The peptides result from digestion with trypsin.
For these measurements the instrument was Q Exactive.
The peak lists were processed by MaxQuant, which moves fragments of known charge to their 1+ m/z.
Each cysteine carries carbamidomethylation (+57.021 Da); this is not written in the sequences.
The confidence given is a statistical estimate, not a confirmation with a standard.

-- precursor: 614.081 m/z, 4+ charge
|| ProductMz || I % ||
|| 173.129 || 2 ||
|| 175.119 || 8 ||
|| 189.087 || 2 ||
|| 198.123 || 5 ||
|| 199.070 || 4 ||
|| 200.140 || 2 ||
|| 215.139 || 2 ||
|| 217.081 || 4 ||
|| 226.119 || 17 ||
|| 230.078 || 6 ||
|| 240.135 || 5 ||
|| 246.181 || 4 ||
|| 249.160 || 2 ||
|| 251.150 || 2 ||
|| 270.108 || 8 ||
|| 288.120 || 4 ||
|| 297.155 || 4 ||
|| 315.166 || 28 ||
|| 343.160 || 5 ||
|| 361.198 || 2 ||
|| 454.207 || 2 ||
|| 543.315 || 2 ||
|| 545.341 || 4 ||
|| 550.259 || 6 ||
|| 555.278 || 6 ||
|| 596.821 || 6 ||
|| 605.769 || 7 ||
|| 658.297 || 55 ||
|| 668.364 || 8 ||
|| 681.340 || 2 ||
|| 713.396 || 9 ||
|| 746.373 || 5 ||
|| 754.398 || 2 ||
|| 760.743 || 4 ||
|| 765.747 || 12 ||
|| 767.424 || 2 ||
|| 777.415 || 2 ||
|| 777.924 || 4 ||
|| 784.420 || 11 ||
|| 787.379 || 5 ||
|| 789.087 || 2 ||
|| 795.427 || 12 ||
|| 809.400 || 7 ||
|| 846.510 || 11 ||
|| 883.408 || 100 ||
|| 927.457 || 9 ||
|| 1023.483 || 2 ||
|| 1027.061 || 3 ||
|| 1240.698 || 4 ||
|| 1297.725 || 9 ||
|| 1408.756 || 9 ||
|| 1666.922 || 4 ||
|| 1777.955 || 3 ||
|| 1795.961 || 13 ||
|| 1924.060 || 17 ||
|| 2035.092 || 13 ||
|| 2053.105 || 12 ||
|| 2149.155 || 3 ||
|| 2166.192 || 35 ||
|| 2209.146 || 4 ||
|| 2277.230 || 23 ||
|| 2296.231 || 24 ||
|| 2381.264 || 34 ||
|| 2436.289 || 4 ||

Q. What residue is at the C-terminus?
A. Lysine, symbol K.

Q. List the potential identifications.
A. ASELEKELQQGHEKPFKEVVK
Chance of being right: 99%

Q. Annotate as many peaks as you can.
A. 173.13 -> y3++; 246.18 -> y2; 270.11 -> b3-H2O; 288.12 -> b3; 543.32 -> y9-H2O++; 713.40 -> y12++; 765.75 -> y19+++; 777.42 -> y13++; 787.38 -> b7; 846.51 -> y7; 1027.06 -> y17++; 1240.70 -> y10; 1297.73 -> y11; 1408.76 -> y12-NH3; 1666.92 -> y14; 1777.96 -> y15-H2O; 1795.96 -> y15; 1924.06 -> y16; 2035.09 -> y17-H2O; 2053.11 -> y17; 2149.16 -> y18-NH3; 2166.19 -> y18; 2277.23 -> y19-H2O

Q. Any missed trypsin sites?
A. 2; cleavage was missed after K6 and K17.

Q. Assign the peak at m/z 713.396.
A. At m/z 713.396 the ion is y12++, which denotes the last 12 residues (QGHEKPFKEVVK), charge 2+.